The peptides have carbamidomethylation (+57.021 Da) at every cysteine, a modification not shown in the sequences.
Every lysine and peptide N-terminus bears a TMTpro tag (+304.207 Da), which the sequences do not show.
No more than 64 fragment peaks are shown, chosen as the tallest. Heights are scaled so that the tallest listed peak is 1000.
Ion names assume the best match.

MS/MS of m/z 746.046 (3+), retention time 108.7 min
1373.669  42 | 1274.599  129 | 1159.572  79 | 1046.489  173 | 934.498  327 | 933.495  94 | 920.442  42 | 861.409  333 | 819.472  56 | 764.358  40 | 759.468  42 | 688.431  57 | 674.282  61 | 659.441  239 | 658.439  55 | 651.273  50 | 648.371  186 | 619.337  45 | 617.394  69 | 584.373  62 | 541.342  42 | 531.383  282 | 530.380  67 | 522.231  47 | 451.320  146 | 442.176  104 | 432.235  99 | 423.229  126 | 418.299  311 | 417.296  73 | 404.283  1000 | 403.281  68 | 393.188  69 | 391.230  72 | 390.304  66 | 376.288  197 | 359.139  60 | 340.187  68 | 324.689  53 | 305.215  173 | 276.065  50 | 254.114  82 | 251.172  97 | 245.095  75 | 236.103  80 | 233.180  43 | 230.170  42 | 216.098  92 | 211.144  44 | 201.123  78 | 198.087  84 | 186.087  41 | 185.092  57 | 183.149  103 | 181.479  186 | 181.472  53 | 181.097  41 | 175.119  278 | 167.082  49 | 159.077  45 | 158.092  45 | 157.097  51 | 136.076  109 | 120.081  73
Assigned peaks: 175.119 = y1+, 393.188 = y2+, 522.231 = y3+, 651.273 = y4+, 764.358 = y5+, 861.409 = y6+, 1046.489 = y8+, 1159.572 = y9+, 1274.599 = y10+, 1373.669 = y11+, 404.283 = b1+, 648.371 = b3+, 158.092 = y1-NH3+, 584.373 = b3-CH4SO+, 376.288 = a1+, 340.187 = int. PIE, 359.139 = int. PM(+15.99)N, 674.282 = int. PM(+15.99)NTVD, 305.215 = tag ion
Leading candidate: VPM(+15.99)NTVDLGQPIEEW(+31.99)R
Match probability: 85%
Runners-up: something else 15%
Monoisotopic mass: 2235.1166 Da | Matched intensity: 43% | Bonds covered: 12 of 15 | Precursor neutral mass: 2235.116 Da

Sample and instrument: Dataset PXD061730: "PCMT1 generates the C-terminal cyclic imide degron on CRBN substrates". Organisms in this study: Homo sapiens and Mus musculus. The sample: run type: fraction series; material: hippocampus; tmt channels: wild type and Crbn knockout mice (4 each); fraction: 7. enzyme=trypsin. Instrument = Orbitrap Eclipse; fragmentation = HCD.